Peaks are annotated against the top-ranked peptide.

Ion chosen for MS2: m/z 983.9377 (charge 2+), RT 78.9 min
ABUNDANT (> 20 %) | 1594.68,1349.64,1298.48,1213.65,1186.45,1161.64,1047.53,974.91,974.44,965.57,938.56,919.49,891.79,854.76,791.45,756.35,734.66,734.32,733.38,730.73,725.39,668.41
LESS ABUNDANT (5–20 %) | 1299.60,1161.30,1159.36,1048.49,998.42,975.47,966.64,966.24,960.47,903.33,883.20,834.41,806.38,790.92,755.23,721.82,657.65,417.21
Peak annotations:
y3	417.21
y6	734.32
y7	791.45
b9	806.38
y19^2+	891.79
b10-NH3	903.33
y9	919.49
b11-NH3	960.47
precursor-H2O^2+	974.91
y11	1047.53
b12	1048.49
y12	1161.64
y14	1349.64
y17	1594.68
Ranking:
#1 LAGMGGMGMNGAGAGTSELER | probable
Chemical formula: C77H131N25O29S3
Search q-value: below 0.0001
Protein match: STI1 domain-containing protein (AB1Y20_018461, A0AB34JSD3)
Position in protein: 233-253
Organism: Prymnesium parvum
Measured neutral mass: 1965.861 Da

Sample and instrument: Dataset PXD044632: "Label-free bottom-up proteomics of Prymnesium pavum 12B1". The sample was prepared from Prymnesium parvum. Sample details: strain: 12B1; material: lyophilized cell pellet; extract: tryptic peptides (urea/SDS lysate). Digested with trypsin. The spectra come from Orbitrap Fusion, and fragmentation was by CID. MS2 resolution: low (0.5 m/z tolerance).